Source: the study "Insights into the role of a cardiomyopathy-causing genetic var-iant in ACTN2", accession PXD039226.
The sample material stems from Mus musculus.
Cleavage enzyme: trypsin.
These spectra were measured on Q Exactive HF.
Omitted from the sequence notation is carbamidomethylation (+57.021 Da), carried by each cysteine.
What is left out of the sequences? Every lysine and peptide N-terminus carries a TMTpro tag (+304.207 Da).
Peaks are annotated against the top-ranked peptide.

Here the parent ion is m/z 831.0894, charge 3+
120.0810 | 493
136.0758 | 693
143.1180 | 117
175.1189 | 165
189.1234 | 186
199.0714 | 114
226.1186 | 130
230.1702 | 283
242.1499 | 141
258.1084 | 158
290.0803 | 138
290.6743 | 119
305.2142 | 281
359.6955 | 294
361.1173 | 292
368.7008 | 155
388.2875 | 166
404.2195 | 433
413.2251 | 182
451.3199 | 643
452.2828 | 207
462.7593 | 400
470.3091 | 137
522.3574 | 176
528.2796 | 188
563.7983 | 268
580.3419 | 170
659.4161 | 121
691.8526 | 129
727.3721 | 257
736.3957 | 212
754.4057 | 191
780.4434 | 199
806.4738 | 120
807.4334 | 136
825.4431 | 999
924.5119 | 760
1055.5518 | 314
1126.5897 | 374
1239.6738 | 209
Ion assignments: imm. F (120.0810); imm. Y (136.0758); y2 (189.1234); internal LQ (242.1499); internal QE (258.1084); internal CE (290.0803); cleaved tag (305.2142); internal EAC (361.1173); b1 (452.2828); b2 (580.3419); b4-H2O (736.3957); b4 (754.4057); b5-H2O (807.4334); b5 (825.4431); b6 (924.5119); b7 (1055.5518); b8 (1126.5897); b9 (1239.6738)
Putative peptide: FQSSAVMALQEACEAYLVGL (confidence 0.90)
Chemical formula: C104[13C]7H176N24[15N]2O34S2
Share of listed intensity explained: 55%
Cleavages seen: 9 of 19
Neutral mass: 2490.246 Da
Specificity: one end was not made by the enzyme
Order not fixed by the main ion series: Q10-V18, G19-L20